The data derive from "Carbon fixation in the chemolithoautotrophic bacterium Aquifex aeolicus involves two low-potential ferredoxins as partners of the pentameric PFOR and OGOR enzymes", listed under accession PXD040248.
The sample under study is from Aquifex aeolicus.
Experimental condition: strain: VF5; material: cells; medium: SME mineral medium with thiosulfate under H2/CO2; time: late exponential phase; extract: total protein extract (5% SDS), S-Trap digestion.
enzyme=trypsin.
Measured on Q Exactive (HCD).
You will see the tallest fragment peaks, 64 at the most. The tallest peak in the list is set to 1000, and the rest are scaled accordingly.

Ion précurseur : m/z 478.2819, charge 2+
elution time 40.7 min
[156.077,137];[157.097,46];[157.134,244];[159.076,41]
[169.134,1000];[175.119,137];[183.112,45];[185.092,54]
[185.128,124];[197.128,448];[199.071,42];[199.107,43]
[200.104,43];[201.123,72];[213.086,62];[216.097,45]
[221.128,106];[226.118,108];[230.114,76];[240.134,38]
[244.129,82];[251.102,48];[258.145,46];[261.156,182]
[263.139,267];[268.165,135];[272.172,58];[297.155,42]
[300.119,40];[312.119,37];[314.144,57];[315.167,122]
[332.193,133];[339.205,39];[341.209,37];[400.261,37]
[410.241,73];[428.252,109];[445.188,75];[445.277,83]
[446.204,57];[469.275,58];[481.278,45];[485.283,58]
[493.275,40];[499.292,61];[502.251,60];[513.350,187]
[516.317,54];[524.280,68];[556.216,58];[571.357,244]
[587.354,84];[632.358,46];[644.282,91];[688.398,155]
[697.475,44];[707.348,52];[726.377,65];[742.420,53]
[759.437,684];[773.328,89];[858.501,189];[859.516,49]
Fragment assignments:
| m/z | ion |
|---|---|
| 169.134 | a2 |
| 759.437 | y8 |
| 197.128 | b2 |
| 157.134 | int. AL-CO |
| 858.501 | y9 |
| 261.156 | y2 |
| 688.398 | y7 |
| 268.165 | b3 |
| 332.193 | y3 |
| 185.128 | int. AL |
| 315.167 | y3-NH3 |
| 428.252 | y4-NH3 |
| 587.354 | y6 |
| 445.277 | y4 |
| 244.129 | y2-NH3 |
| 499.292 | y5-NH3 |
| 469.275 | prec-H2O++ |
| 516.317 | y5 |
| 493.275 | b6-H2O |
Peptide candidates:
#1 PVATAALANK 0.99
PTMs: none; Formula: C42H74N12O13; Calculated monoisotopic mass: 954.5498 Da; Error: -0.6 ppm; Bonds covered: 8 of 9; From protein: Hydrogenase large subunit (mbhL1, O66895); Taxon: Aquifex aeolicus; Observed mass: 954.549 Da; Termini: one end was not made by the enzyme; Residues whose order the peaks leave open: N9-K10